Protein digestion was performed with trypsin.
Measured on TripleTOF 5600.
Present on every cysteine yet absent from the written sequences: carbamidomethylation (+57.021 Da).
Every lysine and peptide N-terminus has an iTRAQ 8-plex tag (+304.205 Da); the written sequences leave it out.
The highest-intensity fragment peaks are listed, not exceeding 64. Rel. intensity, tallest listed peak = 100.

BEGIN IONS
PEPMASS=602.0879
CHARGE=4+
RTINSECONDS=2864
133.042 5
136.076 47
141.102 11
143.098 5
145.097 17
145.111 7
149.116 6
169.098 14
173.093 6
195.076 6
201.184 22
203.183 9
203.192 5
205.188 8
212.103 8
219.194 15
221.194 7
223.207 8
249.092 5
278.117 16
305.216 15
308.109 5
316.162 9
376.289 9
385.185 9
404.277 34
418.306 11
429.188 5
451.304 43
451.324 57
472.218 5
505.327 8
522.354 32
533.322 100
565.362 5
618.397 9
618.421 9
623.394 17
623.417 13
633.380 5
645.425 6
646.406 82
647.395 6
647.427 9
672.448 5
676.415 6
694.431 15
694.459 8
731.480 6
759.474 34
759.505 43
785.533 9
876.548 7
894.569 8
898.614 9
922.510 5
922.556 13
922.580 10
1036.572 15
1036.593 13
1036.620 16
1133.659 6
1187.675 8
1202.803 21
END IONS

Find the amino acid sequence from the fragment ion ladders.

The precursor has m/z 602.0879 and charge 4+, which gives a neutral mass of 2404.322 Da.

Reading the y ions from the C-terminus, with water plus a proton (19.018) as the start:
y1 451.324: +432.306 = K(+304.21)
y2 522.354: +71.030 = A
y3 623.394: +101.040 = T
y4 694.431: +71.037 = A
Mass difference, last y ion to MH+: 1710.90 = unidentified residues

b series (read from the N-terminus; start 1.007, a proton):
b1 404.277: +403.270 = V with the terminal +304.21
b2 533.322: +129.045 = E
b3 646.406: +113.084 = L/I
b4 759.505: +113.099 = L/I
b5 922.556: +163.051 = Y
b6 1036.593: +114.037 = N
b7 1133.659: +97.066 = P

Joining the ladders at b 1133.659 and y 694.431: 578.25 = unidentified residues

Reading, N- to C-terminus: VELLYNP[578.25]ATAK (unresolved stretches are given as masses). L = Leu or Ile.

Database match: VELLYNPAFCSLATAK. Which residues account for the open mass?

Gap 578.25 -> AFC(cam)SL (578.252)
Total: 2404.329 Da calculated, 2404.322 Da from the precursor.

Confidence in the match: 0.99
Ion assignments: 133.042: immonium C(cam), 136.076: immonium Y, 141.102: int PA-CO, 145.097: int AT-CO, 169.098: int PA, 173.093: int AT, 212.103: int NP, 376.289: a1, 404.277: b1, 451.324: y1, 505.327: a2, 522.354: y2, 533.322: b2, 618.421: a3, 623.394: y3, 646.406: b3, 694.431: y4, 759.505: b4, 876.548: y6-H2O, 894.569: y6, 922.556: b5, 1036.572: y7-H2O, 1036.593: b6, 1133.659: b7, 1187.675: b8-NH3